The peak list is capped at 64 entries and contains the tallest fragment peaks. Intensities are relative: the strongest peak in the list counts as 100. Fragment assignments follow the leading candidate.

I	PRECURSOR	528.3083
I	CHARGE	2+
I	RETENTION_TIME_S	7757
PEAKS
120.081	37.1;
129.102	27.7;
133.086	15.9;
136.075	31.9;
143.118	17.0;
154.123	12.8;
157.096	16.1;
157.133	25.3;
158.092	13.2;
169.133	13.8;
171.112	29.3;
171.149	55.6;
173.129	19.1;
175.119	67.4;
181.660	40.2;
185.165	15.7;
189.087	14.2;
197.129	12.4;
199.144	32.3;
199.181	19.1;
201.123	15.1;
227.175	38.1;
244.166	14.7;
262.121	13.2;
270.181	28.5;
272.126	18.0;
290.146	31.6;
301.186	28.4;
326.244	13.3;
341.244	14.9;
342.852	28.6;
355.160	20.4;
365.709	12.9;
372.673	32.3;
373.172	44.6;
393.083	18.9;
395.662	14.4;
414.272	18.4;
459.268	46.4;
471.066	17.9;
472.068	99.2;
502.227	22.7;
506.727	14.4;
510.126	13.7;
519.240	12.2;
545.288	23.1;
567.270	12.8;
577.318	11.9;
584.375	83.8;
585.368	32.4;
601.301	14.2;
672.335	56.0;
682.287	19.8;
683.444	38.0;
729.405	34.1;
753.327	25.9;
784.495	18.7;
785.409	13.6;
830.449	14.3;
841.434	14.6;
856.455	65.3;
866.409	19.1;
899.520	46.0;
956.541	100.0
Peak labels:
| m/z | ion |
|---|---|
| 956.541 | y10 |
| 584.375 | y6 |
| 899.520 | y9 |
| 373.172 | b4 |
| 683.444 | y7 |
| 301.186 | y3 |
| 129.102 | a2 |
| 355.160 | b4-H2O |
| 784.495 | y8 |
| 414.272 | y4 |
| 272.126 | b3 |
| 157.096 | b2 |
| 244.166 | y2 |
Proposed peptide: VGDTVAVLGPK (99%)
Calculated monoisotopic mass: 1054.6023 Da
Mass error: -0.2 ppm
Cleavages seen: 8 of 10
Source protein: Phenyloxazoline synthase MbtB (mbtB, P9WQ63)
Residues: 601-611
Neutral mass: 1054.602 Da
Further peaks fit a co-eluting peptide: VVAIAVPDDR (2+, m/z 527.80): y1 175.119, b2 199.144, b3 270.181, y2 290.146, y4 502.227, y6 672.335, y8 856.455

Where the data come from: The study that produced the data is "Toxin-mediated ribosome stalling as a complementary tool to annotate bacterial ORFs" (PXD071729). Sample source (organism): Mycobacterium tuberculosis H37Rv. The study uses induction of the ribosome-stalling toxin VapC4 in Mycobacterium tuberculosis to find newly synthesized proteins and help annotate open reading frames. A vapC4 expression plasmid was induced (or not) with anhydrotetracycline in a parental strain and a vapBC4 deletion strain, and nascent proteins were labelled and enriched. The digesting enzyme was trypsin. MS/MS acquired on Orbitrap Eclipse.